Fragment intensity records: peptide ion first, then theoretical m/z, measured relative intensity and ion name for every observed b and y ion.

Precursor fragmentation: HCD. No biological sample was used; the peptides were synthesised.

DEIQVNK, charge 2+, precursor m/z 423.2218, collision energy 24
    601.367/100 = y5
    245.077/90 = b2
    488.283/47 = y4
    360.224/27 = y3
    261.156/23 = y2
    301.187/12 = y5++
    358.161/11 = b3
    147.113/10 = y1
    486.219/5 = b4
    585.288/2 = b5

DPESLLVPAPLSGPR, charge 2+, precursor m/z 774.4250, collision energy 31
    794.452/100 = y8
    893.520/27 = y9
    655.330/23 = b6
    1006.604/21 = y10
    542.246/10 = b5
    429.162/8 = b4
    754.398/7 = b7
    342.130/6 = b3
    1119.688/5 = y11
    213.087/4 = b2
    1206.720/4 = y12
    626.362/3 = y6
    697.399/2 = y7

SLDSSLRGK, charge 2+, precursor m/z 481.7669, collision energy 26
    762.410/100 = y7
    647.383/33 = y6
    201.123/30 = b2
    381.709/20 = y7++
    316.150/12 = b3
    438.251/10 = y8++
    560.352/10 = y5
    147.113/7 = y1
    324.195/5 = y6++
    360.235/3 = y3
    473.319/3 = y4
    204.134/2 = y2
    403.182/2 = b4
    759.400/2 = b7

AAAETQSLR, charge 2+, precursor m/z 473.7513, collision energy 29
    604.341/100 = y5
    804.421/97 = y7
    143.081/68 = b2
    733.384/60 = y6
    503.294/32 = y4
    175.119/28 = y1
    214.119/27 = b3
    375.235/25 = y3
    875.458/10 = y8
    302.674/7 = y5++
    288.203/4 = y2
    343.161/4 = b4
    402.714/4 = y7++
    444.209/3 = b5

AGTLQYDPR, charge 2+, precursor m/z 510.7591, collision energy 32
    272.172/100 = y2
    678.321/19 = y5
    230.114/11 = b3
    550.262/8 = y4
    791.405/7 = y6
    175.119/5 = y1
    343.198/3 = b4
    129.066/1 = b2
    387.199/1 = y3
    471.256/1 = b5
    892.452/1 = y7

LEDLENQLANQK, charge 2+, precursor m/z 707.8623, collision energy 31
    358.161/100 = b3
    243.134/54 = b2
    944.480/47 = y8
    815.437/44 = y7
    389.214/42 = y3
    460.251/42 = y4
    1172.591/41 = y10
    147.113/30 = y1
    573.336/29 = y5
    701.394/20 = y6
    1057.564/17 = y9
    1026.510/12 = b9
    1301.633/11 = y11
    408.222/9 = y7++

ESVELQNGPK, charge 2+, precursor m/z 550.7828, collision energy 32
    785.415/100 = y7
    656.373/94 = y6
    543.289/56 = y5
    415.230/28 = y4
    884.484/28 = y8
    301.187/19 = y3
    217.082/15 = b2
    244.166/9 = y2
    316.150/5 = b3
    442.745/5 = y8++
    971.516/5 = y9
    445.193/3 = b4
    328.690/2 = y6++
    147.113/1 = y1
    272.148/1 = y5++

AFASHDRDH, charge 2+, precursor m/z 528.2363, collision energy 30
    419.184/100 = y7++
    219.113/96 = b2
    837.360/77 = y7
    492.718/68 = y8++
    383.665/62 = y6++
    679.291/52 = y5
    156.077/41 = y1
    290.150/39 = b3
    766.323/37 = y6
    900.396/23 = b8

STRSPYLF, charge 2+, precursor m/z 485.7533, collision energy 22
    805.420/100 = b7
    692.336/70 = b6
    166.086/69 = y1
    403.214/39 = b7++
    279.170/24 = y2
    346.672/9 = b6++
    189.087/3 = b2
    345.188/2 = b3
    432.220/2 = b4
    782.420/2 = y6

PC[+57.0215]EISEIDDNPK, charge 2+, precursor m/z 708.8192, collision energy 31
    244.166/100 = y2
    917.421/75 = y8
    387.133/64 = b3
    258.091/49 = b2
    1159.548/39 = y10
    1030.505/33 = y9
    147.113/26 = y1
    473.235/25 = y4
    1319.578/25 = y11
    588.262/21 = y5
    830.389/18 = y7
    500.217/17 = b4
    701.346/17 = y6
    358.208/16 = y3
    587.249/5 = b5
    944.403/5 = b8

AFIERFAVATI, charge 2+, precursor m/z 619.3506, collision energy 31
    1005.552/100 = b9
    934.515/99 = b8
    233.150/93 = y2
    835.446/57 = b7
    906.504/42 = y8
    219.113/29 = b2
    132.102/23 = y1
    1019.588/23 = y9
    1106.599/20 = b10
    418.227/13 = b7++
    453.756/13 = y8++
    617.341/13 = b5
    764.409/11 = b6
    467.761/10 = b8++
    304.187/7 = y3
    777.462/6 = y7
    382.708/4 = b6++
    553.803/4 = b10++

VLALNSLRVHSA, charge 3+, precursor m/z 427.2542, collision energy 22
    534.301/100 = y10++
    590.844/29 = y11++
    213.160/15 = b2
    498.783/13 = y9++
    442.241/5 = y8++
    883.474/3 = y8
    177.087/2 = y2
    769.432/2 = y7
    284.197/1 = b3
    314.146/1 = y3

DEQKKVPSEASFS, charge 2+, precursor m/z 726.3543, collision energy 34
    253.118/100 = y2
    728.394/98 = b6
    245.077/68 = b2
    373.135/49 = b3
    629.325/41 = b5
    724.315/38 = y7
    600.299/35 = b11++
    556.783/23 = b10++
    521.264/14 = b9++
    501.230/11 = b4
    673.833/10 = b12++
    1112.558/10 = b10
    340.150/9 = y3
    951.478/9 = y9
    1199.590/9 = b11
    1079.573/7 = y10
    1041.521/6 = b9
    106.050/5 = y1
    456.743/5 = b8++
    823.383/5 = y8
    411.187/4 = y4
    825.446/4 = b7
    604.320/3 = y11++
    668.841/3 = y12++
    912.479/3 = b8
    540.230/2 = y5
    364.701/1 = b6++
    627.262/1 = y6